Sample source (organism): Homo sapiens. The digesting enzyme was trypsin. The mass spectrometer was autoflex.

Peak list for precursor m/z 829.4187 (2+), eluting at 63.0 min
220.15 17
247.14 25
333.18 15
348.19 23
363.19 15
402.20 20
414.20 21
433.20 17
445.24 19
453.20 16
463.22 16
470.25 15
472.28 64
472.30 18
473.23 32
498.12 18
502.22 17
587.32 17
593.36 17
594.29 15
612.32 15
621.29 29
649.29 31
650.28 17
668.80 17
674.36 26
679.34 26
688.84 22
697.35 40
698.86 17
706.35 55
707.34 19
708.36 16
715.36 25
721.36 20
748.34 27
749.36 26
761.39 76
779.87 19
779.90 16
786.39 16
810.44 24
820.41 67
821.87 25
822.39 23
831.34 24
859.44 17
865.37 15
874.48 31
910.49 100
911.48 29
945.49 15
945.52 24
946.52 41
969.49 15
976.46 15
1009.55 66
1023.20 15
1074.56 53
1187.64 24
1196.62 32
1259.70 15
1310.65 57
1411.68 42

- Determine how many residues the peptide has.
  Length: 15 residues.

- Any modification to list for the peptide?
  The answer is no.

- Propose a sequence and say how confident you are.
  1. VFTDGEVTDTFSVIK [99%]

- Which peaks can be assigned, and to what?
  247.14 is b2; 348.19 is b3; 463.22 is b4; 502.22 is b5-18; 593.36 is y5; 649.29 is b6; 697.35 is y13-18^2+; 706.35 is y13^2+; 748.34 is b7; 779.90 is y14^2+; 820.41 is precursor-18^2+; 910.49 is y8; 1009.55 is y9; 1310.65 is y12; 1411.68 is y13

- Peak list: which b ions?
  b2, b3, b4, b6 and b7.

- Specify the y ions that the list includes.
  y5, y8, y9, y12, y13 and y14.